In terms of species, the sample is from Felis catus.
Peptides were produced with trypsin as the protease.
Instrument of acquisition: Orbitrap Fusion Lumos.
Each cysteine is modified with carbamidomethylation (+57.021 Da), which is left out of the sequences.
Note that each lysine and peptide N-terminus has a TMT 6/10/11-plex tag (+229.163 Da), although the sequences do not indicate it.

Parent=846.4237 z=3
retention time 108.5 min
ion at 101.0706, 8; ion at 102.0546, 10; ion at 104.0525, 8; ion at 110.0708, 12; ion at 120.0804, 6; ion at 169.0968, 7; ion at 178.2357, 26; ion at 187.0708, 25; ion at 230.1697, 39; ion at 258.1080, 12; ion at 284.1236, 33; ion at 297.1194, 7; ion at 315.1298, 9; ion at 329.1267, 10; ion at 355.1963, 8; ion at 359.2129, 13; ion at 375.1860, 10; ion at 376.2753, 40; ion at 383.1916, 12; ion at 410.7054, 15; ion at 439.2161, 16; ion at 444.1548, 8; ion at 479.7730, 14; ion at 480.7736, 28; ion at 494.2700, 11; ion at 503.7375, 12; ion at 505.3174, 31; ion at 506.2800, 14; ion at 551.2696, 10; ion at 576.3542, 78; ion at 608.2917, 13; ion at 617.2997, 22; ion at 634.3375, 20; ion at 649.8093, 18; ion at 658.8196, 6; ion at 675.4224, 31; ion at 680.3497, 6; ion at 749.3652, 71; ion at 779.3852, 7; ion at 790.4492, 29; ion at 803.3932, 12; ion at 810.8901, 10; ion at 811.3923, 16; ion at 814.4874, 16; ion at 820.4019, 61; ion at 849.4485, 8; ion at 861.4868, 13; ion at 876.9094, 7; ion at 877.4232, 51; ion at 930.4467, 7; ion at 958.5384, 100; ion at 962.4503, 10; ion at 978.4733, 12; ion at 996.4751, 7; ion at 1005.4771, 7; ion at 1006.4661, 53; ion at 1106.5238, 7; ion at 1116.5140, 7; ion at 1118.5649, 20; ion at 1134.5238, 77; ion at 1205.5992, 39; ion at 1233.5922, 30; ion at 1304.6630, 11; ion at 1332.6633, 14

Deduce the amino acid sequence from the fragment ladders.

The neutral mass of the precursor (m/z 846.4237, 3+) is 2536.249 Da.

We read the y series from the C-terminus, starting from water plus a proton (19.018):
y1 376.2753: +357.2575 = K(+229.16)
y2 505.3174: +129.0421 = E
y3 576.3542: +71.0368 = A
y4 675.4224: +99.0682 = V
y5 790.4492: +115.0268 = D
y6 861.4868: +71.0376 = A
y7 958.5384: +97.0516 = P
y8 1118.5649: +160.0265 = C(+57.02)
y9 1205.5992: +87.0343 = S
y10 1304.6630: +99.0638 = V
Remainder from the last y ion to MH+: 1232.59 = a stretch of undetermined residues

In the b series, reading runs from the N-terminus and begins at a proton (1.007):
b1 359.2129: +358.2056 = E with the terminal +229.16
b2 506.2800: +147.0671 = F
b3 634.3375: +128.0575 = Q
b4 749.3652: +115.0277 = D
b5 820.4019: +71.0367 = A
b6 877.4232: +57.0213 = G
b7 1006.4661: +129.0429 = E
b8 1134.5238: +128.0577 = Q
b9 1233.5922: +99.0684 = V
b10 1332.6633: +99.0711 = V

The match is the peptide EFQDAGEQVVSCPADVAEK. Its calculated mass is 2536.252 Da.

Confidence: 0.99
Ions assigned: Q immonium (101.0706) | E immonium (102.0546) | F immonium (120.0804) | int(PA) (169.0968) | int(DA) (187.0708) | cleaved tag (230.1697) | int(EQ) (258.1080) | int(PAD) (284.1236) | int(QDA) (315.1298) | int(CPA) (329.1267) | b1 (359.2129) | y1 (376.2753) | int(PADV) (383.1916) | int(CPAD) (444.1548) | y7(2+) (479.7730) | y2 (505.3174) | b2 (506.2800) | y8-NH3(2+) (551.2696) | y3 (576.3542) | b3 (634.3375) | y4 (675.4224) | b4 (749.3652) | y5 (790.4492) | b5 (820.4019) | y6 (861.4868) | b6 (877.4232) | y7 (958.5384) | a7 (978.4733) | b7 (1006.4661) | a8 (1106.5238) | b8-H2O (1116.5140) | y8 (1118.5649) | b8 (1134.5238) | y9 (1205.5992) | b9 (1233.5922) | y10 (1304.6630) | b10 (1332.6633)